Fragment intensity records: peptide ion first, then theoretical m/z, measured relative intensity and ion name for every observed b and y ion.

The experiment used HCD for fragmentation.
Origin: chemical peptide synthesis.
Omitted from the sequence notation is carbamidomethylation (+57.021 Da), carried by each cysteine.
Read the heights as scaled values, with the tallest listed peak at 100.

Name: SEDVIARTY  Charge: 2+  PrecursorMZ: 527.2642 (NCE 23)
182.081 : 7% y1
217.082 : 46% b2
283.129 : 9% y2
312.179 : 1% y5^2
332.109 : 53% b3
361.713 : 1% y6^2
386.203 : 2% b7^2
419.227 : 2% y7^2
431.177 : 42% b4
436.727 : 4% b8^2
439.230 : 14% y3
483.748 : 1% y8^2
510.267 : 63% y4
544.261 : 12% b5
615.298 : 3% b6
623.351 : 100% y5
722.420 : 26% y6
771.400 : 12% b7
837.446 : 89% y7
872.447 : 8% b8
966.489 : 1% y8

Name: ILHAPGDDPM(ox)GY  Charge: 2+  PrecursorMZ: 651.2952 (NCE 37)
182.081 : 36% y1
227.175 : 2% b2
239.103 : 22% y2
352.690 : 3% b7^2
364.234 : 100% b3
386.138 : 13% y3
410.203 : 18% b8^2
435.271 : 63% b4
458.730 : 10% b9^2
483.191 : 20% y4
532.324 : 1% b5
589.346 : 2% b6
704.373 : 7% b7
819.400 : 48% b8
867.319 : 1% y8
916.452 : 3% b9
1063.488 : 1% b10
1120.509 : 1% b11

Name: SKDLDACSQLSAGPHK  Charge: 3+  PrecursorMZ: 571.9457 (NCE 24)
147.113 : 14% y1
216.134 : 25% b2
298.661 : 13% y6^2
315.658 : 5% b6^2
331.161 : 10% b3
355.203 : 18% y7^2
381.224 : 5% y3
438.246 : 20% y4
444.245 : 4% b4
503.219 : 17% b9^2
509.283 : 27% y5
542.764 : 13% y10^2
559.272 : 15% b5
559.761 : 21% b10^2
578.282 : 19% y11^2
596.315 : 100% y6
603.277 : 7% b11^2
630.309 : 18% b6
635.796 : 21% y12^2
692.338 : 16% y13^2
709.399 : 47% y7
749.851 : 90% y14^2
784.362 : 14% b15^2
790.340 : 12% b7
924.490 : 13% y9
1005.431 : 24% b9

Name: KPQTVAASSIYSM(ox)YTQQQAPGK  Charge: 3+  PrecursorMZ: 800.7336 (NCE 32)
147.113 : 17% y1
204.134 : 21% y2
226.155 : 6% b2
228.134 : 4% b4^2
301.187 : 100% y3
313.187 : 4% b6^2
354.214 : 3% b3
372.224 : 22% y4
500.283 : 6% y5
554.330 : 5% b5
625.367 : 4% b6
628.341 : 8% y6
696.404 : 6% b7
709.324 : 4% y12^2
756.400 : 7% y7
857.448 : 14% y8
870.468 : 17% b9
983.552 : 23% b10
1020.511 : 12% y9
1146.615 : 9% b11
1167.546 : 4% y10
1254.578 : 6% y11
1380.683 : 3% b13

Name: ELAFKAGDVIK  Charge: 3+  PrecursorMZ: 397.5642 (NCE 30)
147.113 : 40% y1
180.136 : 1% y3^2
243.134 : 4% b2
260.197 : 22% y2
266.160 : 1% y5^2
359.265 : 14% y3
365.727 : 44% y7^2
439.261 : 39% y8^2
474.292 : 6% y4
474.779 : 38% y9^2
531.314 : 29% y5
531.321 : 29% y10^2
602.351 : 100% y6
730.446 : 42% y7
877.514 : 3% y8

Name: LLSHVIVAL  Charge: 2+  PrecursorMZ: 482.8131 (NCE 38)
132.102 : 79% y1
203.139 : 39% y2
227.175 : 4% b2
275.671 : 3% b5^2
314.207 : 1% b3
332.213 : 5% b6^2
451.266 : 43% b4
550.335 : 100% b5
663.419 : 42% b6
762.487 : 9% b7
833.524 : 1% b8

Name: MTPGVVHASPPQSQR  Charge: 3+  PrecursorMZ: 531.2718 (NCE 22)
175.119 : 1% y1
233.095 : 22% b2
356.690 : 6% y6^2
553.789 : 3% y10^2
615.321 : 1% y5
631.834 : 3% y12^2
680.360 : 100% y13^2
712.374 : 4% y6
730.884 : 9% y14^2
799.406 : 2% y7
870.443 : 2% y8
1007.502 : 1% y9

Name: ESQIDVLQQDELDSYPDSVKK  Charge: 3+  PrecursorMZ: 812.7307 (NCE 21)
147.113 : 1% y1
217.082 : 3% b2
275.208 : 1% y2
337.198 : 2% y6^2
345.140 : 13% b3
374.276 : 1% y3
418.729 : 2% y7^2
458.225 : 7% b4
461.308 : 2% y4
462.245 : 2% y8^2
519.759 : 2% y9^2
573.251 : 3% b5
576.301 : 2% y10^2
640.822 : 1% y11^2
672.320 : 3% b6
673.388 : 6% y6
698.336 : 6% y12^2
762.365 : 12% y13^2
785.404 : 3% b7
826.394 : 29% y14^2
836.451 : 1% y7
882.936 : 67% y15^2
913.463 : 1% b8
923.483 : 3% y8
932.470 : 27% y16^2
989.984 : 100% y17^2
1038.510 : 3% y9
1041.521 : 1% b9
1046.526 : 36% y18^2
1110.555 : 6% y19^2
1145.540 : 1% b20^2
1151.594 : 1% y10
1154.071 : 1% y20^2
1280.637 : 1% y11
1395.664 : 1% y12
1523.722 : 1% y13
1651.781 : 1% y14

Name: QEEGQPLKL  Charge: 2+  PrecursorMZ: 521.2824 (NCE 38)
132.102 : 9% y1
235.670 : 1% y4^2
258.108 : 9% b2
260.197 : 100% y2
373.281 : 10% y3
387.151 : 4% b3
444.173 : 11% b4
455.735 : 7% b8^2
470.334 : 65% y4
572.231 : 8% b5
655.414 : 9% y6
669.284 : 1% b6
782.368 : 1% b7
784.456 : 9% y7
913.499 : 3% y8

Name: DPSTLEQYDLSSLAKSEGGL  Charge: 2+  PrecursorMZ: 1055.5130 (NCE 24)
132.102 : 6% y1
189.123 : 4% y2
213.087 : 13% b2
246.145 : 18% y3
300.119 : 21% b3
375.187 : 13% y4
401.167 : 36% b4
462.219 : 39% y5
514.251 : 61% b5
590.314 : 82% y6
643.293 : 86% b6
661.352 : 86% y7
771.352 : 77% b7
774.436 : 35% y8
798.891 : 3% y15^2
824.907 : 3% b15^2
855.433 : 9% y16^2
861.468 : 70% y9
868.423 : 16% b16^2
905.957 : 13% y17^2
932.944 : 58% b17^2
934.415 : 62% b8
948.500 : 100% y10
949.473 : 31% y18^2
961.455 : 31% b18^2
989.966 : 24% b19^2
998.000 : 22% y19^2
1049.442 : 37% b9
1061.584 : 54% y11
1162.526 : 51% b10
1176.611 : 85% y12
1249.558 : 30% b11
1336.590 : 9% b12
1339.674 : 82% y13
1449.674 : 17% b13
1467.733 : 55% y14
1520.712 : 27% b14
1596.775 : 62% y15
1648.807 : 7% b15
1709.859 : 25% y16
1735.839 : 8% b16
1810.907 : 10% y17
1897.939 : 4% y18